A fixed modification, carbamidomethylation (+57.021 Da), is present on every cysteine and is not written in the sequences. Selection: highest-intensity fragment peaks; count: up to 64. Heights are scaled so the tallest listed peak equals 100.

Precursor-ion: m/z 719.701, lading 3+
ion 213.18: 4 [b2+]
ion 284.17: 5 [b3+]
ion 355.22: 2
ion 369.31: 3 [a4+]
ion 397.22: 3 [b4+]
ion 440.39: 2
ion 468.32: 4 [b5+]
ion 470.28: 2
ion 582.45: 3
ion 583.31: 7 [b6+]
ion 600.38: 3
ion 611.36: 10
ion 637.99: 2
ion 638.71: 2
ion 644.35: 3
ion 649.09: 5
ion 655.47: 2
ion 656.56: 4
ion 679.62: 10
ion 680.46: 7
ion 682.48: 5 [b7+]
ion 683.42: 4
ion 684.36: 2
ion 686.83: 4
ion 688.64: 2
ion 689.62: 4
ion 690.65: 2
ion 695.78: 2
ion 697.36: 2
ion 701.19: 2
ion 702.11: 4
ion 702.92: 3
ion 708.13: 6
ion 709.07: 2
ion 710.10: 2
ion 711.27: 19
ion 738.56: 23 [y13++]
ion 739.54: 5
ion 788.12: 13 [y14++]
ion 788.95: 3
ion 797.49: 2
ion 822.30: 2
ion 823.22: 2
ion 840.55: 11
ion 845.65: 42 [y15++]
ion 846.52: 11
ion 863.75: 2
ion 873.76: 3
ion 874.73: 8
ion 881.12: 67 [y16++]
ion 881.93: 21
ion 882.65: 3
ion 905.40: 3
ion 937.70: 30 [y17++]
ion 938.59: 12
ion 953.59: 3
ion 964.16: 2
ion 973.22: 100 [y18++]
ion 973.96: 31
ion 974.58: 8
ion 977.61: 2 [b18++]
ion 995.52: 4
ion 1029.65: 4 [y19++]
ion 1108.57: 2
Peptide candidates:
#1 VLALADVPGTHEFLLM[+15.9949]DDGK: 95%
#2 VLALADVP[+15.9949]GTHEFLLMDDGK: 5%
Modified residues: oxidation on M16; Chemical formula: C96H153N23O31S; Calculated mass: 2156.0824 Da; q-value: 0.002; Taxon: Ceratopteris richardii; Precursor neutral mass: 2156.081 Da; Specificity: one end was not made by the enzyme

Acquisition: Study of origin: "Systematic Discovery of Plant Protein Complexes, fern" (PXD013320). The material is from Ceratopteris richardii. Frozen fronds powdered, extracted in Tris/NaCl/NP40 buffer, fractionated by SEC (BioSep SEC-s4000), SP3 bead digestion with trypsin, C18 desalting, Orbitrap Fusion data-dependent CID, 75 min gradient. Recorded for this sample: run type: fraction series; material: frond extract; extract: native extract, size exclusion chromatography. The sample was digested using trypsin. Acquisition was done on Orbitrap Fusion. Fragment m/z values are accurate only to about 0.5.